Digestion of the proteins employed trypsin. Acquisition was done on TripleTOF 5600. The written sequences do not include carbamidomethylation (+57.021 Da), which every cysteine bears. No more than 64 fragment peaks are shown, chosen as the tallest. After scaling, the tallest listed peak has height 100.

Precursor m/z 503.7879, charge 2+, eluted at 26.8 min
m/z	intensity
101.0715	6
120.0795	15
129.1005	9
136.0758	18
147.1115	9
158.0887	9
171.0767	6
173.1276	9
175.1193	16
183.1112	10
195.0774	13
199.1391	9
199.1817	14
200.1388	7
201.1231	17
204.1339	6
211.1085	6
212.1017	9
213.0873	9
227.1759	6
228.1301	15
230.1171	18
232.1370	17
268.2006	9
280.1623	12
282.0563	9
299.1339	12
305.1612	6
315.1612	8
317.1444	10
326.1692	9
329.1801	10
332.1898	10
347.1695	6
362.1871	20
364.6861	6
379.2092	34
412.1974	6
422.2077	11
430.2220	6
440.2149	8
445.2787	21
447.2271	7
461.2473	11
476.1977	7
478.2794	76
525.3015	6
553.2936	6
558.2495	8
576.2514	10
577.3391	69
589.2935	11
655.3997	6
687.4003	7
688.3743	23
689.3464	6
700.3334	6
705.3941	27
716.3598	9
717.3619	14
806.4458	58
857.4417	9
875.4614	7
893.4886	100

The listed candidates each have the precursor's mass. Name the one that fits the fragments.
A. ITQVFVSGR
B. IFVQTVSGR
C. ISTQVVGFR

It is C, ISTQVVGFR.

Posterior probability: 99%
Assignments: 101.07 imm Q | 120.08 imm F | 173.13 a2 | 175.12 y1 | 183.11 b2-H2O | 201.12 b2 | 299.13 int(STQ-H2O) | 305.16 y2-NH3 | 317.14 int(STQ) | 329.18 int(TQV) | 362.19 y3-NH3 | 379.21 y3 | 430.22 b4 | 461.25 y4-NH3 | 478.28 y4 | 577.34 y5 | 688.37 y6-NH3 | 705.39 y6 | 806.45 y7 | 875.46 y8-H2O | 893.49 y8